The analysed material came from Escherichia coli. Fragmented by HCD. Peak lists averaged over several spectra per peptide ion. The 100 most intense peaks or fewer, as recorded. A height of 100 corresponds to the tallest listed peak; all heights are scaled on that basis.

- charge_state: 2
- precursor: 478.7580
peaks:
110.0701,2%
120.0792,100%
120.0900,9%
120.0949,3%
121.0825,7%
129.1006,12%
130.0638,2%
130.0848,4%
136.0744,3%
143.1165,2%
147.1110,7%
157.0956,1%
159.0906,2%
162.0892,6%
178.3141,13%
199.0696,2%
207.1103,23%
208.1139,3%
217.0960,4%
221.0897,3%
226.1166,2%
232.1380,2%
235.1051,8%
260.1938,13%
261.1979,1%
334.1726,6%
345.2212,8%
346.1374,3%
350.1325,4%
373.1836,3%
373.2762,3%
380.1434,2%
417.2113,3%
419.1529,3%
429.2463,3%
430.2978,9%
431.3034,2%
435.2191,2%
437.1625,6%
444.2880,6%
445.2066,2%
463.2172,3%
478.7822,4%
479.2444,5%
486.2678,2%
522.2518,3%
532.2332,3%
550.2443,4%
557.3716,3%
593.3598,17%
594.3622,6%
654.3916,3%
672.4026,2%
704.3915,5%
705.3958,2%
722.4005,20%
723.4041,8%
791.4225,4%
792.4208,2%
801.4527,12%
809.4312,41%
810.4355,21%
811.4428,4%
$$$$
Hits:
- FSEYGLLK (very strong, 99%)
Formula: C46H69N9O13; Calculated mass: 955.5015 Da; Matched intensity: 75%; Backbone bonds with an ion: 7 of 7; Organism: Escherichia coli; Residues whose order the peaks leave open: none
Fragment matches: 147.1110 = y1+; 260.1938 = y2+; 373.2762 = y3+; 430.2978 = y4+; 593.3598 = y5+; 722.4005 = y6+; 809.4312 = y7+; 235.1051 = b2+; 129.1006 = y1-H2O+; 130.0848 = y1-NH3+; 704.3915 = y6-H2O+; 791.4225 = y7-H2O+; 217.0960 = b2-H2O+; 346.1374 = b3-H2O+; 207.1103 = a2+; 221.0897 = internal-YG; 334.1726 = internal-YGL; 350.1325 = internal-EYG; 380.1434 = internal-SEY; 437.1625 = internal-SEYG; 463.2172 = internal-EYGL; 120.0792 = imm(F); 136.0744 = imm(Y); 121.0825 = imm(F) isotope; 208.1139 = a2+ isotope; 261.1979 = y2+ isotope; 431.3034 = y4+ isotope; 594.3622 = y5+ isotope; 705.3958 = y6-H2O+ isotope; 723.4041 = y6+ isotope; 792.4208 = y7-H2O+ isotope; 810.4355 = y7+ isotope; 811.4428 = y7+ 2nd isotope